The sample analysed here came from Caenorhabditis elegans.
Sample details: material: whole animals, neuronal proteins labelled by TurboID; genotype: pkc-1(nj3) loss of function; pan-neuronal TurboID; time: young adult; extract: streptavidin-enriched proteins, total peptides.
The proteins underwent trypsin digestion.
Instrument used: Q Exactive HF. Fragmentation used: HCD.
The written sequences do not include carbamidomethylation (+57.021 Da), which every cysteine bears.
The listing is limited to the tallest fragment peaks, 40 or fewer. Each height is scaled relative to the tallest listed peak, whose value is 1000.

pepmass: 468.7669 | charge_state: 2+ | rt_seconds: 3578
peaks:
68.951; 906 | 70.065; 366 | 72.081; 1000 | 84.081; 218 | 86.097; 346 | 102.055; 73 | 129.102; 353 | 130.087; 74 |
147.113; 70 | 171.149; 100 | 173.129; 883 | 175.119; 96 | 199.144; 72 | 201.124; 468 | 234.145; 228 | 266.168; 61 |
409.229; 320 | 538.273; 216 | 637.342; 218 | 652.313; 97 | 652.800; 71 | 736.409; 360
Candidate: TVVVEPHR
Estimated confidence: 0.99
Competing matches: none
Modified residues: none | Theoretical neutral mass: 935.5189 Da | Bonds covered: 5 of 7 | Organism: Caenorhabditis elegans | Precursor neutral mass: 935.519 Da
Assignments: 72.081 -> immonium V | 173.129 -> a2 | 201.124 -> b2 | 70.065 -> immonium P | 736.409 -> y6 | 409.229 -> y3 | 637.342 -> y5 | 538.273 -> y4 | 171.149 -> internal-VV-CO | 175.119 -> y1 | 102.055 -> immonium E | 199.144 -> internal-VV